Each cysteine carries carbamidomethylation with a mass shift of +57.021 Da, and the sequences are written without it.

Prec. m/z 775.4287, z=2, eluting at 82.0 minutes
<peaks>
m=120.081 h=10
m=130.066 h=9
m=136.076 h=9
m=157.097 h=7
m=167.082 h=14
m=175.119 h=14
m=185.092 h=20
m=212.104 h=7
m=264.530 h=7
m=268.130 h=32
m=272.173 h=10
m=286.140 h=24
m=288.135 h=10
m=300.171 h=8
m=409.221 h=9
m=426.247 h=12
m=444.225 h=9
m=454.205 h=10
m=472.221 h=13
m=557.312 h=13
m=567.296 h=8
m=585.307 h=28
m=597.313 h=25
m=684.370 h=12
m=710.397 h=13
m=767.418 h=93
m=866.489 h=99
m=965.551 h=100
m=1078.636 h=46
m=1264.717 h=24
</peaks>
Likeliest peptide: PSTWLVVGLGNPGPR (confidence 0.99)
PTMs: none | Theoretical neutral mass: 1548.8413 Da | Precursor mass error: +1.0 ppm | Bonds covered: 11 of 14 | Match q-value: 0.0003 | Neutral mass: 1548.843 Da | Order taken from the database: P1-S2, G10-N11, P12-G13
Peak labels:
y10	965.551
y9	866.489
y8	767.418
y11	1078.636
b3-H2O	268.130
b5	585.307
y6	597.313
y12	1264.717
b3	286.140
b2	185.092
y1	175.119
b2-H2O	167.082
b4	472.221
y7	710.397
a5	557.312
b6	684.370
y4	426.247
b4-H2O	454.205
y2	272.173
int. TW	288.135
a4	444.225
y4-NH3	409.221
b5-H2O	567.296
int. WL	300.171
a2	157.097
int. NP	212.104

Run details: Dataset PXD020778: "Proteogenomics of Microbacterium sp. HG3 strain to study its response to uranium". Species sampled: Microbacterium sp. Recorded for this sample: strain: HG3. Enzymatic digestion was performed using trypsin. What were the spectra measured on? Q Exactive HF.